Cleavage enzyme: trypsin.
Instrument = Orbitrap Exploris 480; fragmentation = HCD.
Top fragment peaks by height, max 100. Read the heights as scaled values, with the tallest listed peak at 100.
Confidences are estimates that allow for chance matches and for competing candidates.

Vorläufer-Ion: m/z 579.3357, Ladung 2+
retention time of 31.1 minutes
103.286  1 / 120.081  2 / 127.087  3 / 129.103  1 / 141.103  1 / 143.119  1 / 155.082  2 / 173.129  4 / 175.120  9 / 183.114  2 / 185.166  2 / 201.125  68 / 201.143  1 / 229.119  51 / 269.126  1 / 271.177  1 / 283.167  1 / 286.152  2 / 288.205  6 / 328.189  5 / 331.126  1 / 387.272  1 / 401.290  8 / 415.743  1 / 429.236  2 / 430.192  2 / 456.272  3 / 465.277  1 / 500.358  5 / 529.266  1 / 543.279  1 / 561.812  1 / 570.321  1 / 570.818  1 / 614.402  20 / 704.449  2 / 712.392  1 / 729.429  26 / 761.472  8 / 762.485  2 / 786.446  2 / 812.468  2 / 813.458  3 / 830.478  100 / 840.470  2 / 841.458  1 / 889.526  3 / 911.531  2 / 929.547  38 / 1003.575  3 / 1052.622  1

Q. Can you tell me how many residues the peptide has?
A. A total of 10 residues.

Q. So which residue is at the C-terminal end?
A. Arginine (R)

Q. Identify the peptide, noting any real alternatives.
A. DLVTDNVILR [99%]

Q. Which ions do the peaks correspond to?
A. 175.12 y1, 288.21 y2, 401.29 y3, 500.36 y4, 614.40 y5, 729.43 y6, 830.48 y7, 415.74 y7(2+), 929.55 y8, 465.28 y8(2+), 229.12 b2, 328.19 b3, 429.24 b4, 271.18 y2-NH3, 812.47 y7-H2O, 813.46 y7-NH3, 911.53 y8-H2O, 456.27 y8-H2O(2+), 201.13 a2, 570.82 precursor-NH3(2+), 331.13 int. TDN